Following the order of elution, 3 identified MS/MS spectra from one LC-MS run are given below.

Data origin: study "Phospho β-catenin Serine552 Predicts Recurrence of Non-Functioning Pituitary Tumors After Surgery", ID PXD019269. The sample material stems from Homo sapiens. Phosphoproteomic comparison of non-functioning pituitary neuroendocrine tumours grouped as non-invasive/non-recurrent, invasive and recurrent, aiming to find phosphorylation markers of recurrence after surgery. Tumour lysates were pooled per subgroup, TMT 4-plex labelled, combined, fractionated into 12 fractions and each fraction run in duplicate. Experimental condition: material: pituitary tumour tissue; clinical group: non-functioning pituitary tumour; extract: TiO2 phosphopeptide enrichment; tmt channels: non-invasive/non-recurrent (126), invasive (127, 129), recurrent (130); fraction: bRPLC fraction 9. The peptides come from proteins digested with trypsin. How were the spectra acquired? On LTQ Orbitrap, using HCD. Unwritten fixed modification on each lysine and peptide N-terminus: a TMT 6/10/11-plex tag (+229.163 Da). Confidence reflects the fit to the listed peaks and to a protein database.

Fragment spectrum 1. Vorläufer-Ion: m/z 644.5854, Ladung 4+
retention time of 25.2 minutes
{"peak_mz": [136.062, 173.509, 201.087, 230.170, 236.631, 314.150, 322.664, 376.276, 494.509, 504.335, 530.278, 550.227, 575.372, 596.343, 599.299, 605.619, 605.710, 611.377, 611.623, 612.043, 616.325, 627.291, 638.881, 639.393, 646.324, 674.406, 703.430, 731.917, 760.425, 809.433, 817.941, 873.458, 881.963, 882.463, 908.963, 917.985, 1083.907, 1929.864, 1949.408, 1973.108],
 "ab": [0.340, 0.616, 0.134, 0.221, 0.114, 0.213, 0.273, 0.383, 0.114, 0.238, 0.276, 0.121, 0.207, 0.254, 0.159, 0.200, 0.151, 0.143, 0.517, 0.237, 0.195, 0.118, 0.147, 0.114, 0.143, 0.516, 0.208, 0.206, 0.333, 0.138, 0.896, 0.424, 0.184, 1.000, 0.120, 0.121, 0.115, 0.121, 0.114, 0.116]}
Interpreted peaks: internal-AE = 201.087, cleaved tag = 230.170, y1 = 376.276, y2 = 504.335, b3 = 530.278, y3 = 575.372, b4-NH3 = 627.291, y7^2 = 638.881, y8^2 = 674.406, y4 = 703.430, y9^2 = 731.917, y10^2 = 760.425, y11-NH3^2 = 809.433, y11^2 = 817.941, y12-H2O^2 = 873.458, y12^2 = 882.463, y13^2 = 917.985
Top candidate: EGNNPAEN[Deamidated]GDAKTDQAQK
Probability: 0.98
Competing matches: n/a
Error: -0.2 ppm | From protein: Non-histone chromosomal protein HMG-17 (HMGN2, P05204) | Location: 65-82 | Measured neutral mass: 2574.312 Da

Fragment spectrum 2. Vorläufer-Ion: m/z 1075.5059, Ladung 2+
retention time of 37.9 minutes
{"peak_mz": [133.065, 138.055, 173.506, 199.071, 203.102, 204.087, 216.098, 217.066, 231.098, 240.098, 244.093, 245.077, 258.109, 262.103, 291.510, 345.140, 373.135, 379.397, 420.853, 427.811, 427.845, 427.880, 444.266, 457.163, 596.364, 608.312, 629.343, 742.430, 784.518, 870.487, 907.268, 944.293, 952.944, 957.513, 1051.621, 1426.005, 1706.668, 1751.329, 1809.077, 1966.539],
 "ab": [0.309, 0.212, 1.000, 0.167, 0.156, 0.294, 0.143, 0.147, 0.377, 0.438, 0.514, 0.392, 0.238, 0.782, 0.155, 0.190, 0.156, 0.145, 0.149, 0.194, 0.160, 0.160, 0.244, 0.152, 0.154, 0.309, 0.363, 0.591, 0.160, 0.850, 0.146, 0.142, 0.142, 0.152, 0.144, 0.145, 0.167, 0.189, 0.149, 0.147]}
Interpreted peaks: y2-H2O = 244.093, y2-NH3 = 245.077, y2 = 262.103, internal-SQE = 345.140, y3-H2O = 373.135, b2 = 444.266, b4 = 629.343, b5 = 742.430, b6 = 870.487, b7 = 957.513
Top candidate: VDNALQSGNSQESVTEQD
Probability: 0.90
Competing matches: n/a
Error: -0.1 ppm | Measured neutral mass: 2148.997 Da

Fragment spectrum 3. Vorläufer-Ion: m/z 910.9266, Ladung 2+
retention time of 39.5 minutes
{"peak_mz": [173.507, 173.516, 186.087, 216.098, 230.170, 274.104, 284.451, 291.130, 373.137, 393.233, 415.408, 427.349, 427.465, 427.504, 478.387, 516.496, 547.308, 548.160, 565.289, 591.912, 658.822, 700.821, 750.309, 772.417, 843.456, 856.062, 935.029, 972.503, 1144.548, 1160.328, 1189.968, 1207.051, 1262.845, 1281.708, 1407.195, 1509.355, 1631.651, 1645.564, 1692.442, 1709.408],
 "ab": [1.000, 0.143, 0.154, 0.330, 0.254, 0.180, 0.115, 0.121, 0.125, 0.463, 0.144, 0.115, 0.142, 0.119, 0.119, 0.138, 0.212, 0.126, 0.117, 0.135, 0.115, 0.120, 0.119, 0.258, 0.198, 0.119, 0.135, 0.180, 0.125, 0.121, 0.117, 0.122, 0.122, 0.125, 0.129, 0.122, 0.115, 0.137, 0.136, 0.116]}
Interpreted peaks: y2-H2O = 186.087, cleaved tag = 230.170, y3-NH3 = 274.104, y3 = 291.130, internal-AEGD = 373.137, b1 = 393.233, b3 = 547.308, b5 = 772.417, b6 = 843.456, b7 = 972.503, b9 = 1144.548
Top candidate: YPGPQAEGDSEGLSQG
Probability: 0.90
Competing matches: n/a
Error: -2.2 ppm | From protein: Chromogranin-A (CHGA, P10645) | Location: 194-209 | Measured neutral mass: 1819.839 Da